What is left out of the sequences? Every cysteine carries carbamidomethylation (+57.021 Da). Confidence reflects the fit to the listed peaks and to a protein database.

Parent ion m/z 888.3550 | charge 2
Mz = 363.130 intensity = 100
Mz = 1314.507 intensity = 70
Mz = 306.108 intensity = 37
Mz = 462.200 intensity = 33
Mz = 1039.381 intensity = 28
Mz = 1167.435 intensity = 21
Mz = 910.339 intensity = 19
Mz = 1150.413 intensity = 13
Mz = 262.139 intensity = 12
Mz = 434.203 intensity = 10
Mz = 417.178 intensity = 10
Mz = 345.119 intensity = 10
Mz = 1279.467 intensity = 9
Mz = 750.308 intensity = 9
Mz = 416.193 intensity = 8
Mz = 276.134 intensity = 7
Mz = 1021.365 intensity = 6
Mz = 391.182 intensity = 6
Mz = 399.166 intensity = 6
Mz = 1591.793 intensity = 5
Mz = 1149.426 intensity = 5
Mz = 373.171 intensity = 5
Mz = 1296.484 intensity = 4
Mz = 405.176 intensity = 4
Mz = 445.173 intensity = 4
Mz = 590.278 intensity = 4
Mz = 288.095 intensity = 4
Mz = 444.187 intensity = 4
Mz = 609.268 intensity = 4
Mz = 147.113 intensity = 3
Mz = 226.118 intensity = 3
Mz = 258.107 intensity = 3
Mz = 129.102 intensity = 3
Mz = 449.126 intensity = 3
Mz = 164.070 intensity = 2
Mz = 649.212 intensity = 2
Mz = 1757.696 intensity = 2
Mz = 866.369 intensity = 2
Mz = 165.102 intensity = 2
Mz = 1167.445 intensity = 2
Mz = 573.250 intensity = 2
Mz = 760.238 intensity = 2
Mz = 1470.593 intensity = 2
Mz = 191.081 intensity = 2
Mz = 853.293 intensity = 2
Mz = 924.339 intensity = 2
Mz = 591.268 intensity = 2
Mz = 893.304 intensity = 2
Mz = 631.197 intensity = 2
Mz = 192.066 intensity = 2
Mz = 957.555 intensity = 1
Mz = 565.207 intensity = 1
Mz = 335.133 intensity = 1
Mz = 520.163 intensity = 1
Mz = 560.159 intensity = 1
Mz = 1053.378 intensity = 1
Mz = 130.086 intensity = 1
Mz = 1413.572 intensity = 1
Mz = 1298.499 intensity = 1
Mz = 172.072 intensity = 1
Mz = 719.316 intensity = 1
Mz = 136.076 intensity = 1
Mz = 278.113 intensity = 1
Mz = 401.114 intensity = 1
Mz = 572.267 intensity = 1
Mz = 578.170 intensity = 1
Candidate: [Formyl]-YNGVFQECCQAEDK
ID confidence: 0.80
Close rivals: none of these, 0.20
Measured neutral mass: 1774.695 Da
Annotation:
129.102 y(1)-H2O
130.086 y(1)-NH3
136.076 imm Y
147.113 y(1)
164.070 a(1)
172.072 NG internal
192.066 b(1)
258.107 QE internal
262.139 y(2)
276.134 FQ internal
278.113 a(2)
288.095 b(2)-H2O
306.108 b(2)
335.133 a(3)
345.119 b(3)-H2O
363.130 b(3)
373.171 y(3)-H2O
391.182 y(3)
405.176 FQE internal
434.203 a(4)
444.187 b(4)-H2O
445.173 b(4)-NH3
449.126 CCQ internal
462.200 b(4)
520.163 CCQA internal
565.207 FQEC internal
572.267 y(5)-H2O
573.250 y(5)-NH3
578.170 QECC internal
590.278 y(5)
609.268 b(5)
719.316 b(6)-H2O
750.308 y(6)
866.369 b(7)
893.304 y(7)-NH3
910.339 y(7)
1021.365 y(8)-H2O
1039.381 y(8)
1149.426 y(9)-H2O
1150.413 y(9)-NH3
1167.445 y(9)
1296.484 b(10)-H2O
1413.572 y(11)
1470.593 y(12)

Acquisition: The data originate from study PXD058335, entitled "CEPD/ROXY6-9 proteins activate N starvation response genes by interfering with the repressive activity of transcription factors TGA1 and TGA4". The sample under study is from Arabidopsis thaliana. Sample details: strain: Col-0; material: root; treatment: biotin 150 µM, 1 h; extract: streptavidin pull-down of biotinylated proteins. Digest: trypsin. Instrument | Q Exactive HF. Fragments with a clear isotope pattern were recalculated as singly charged ions.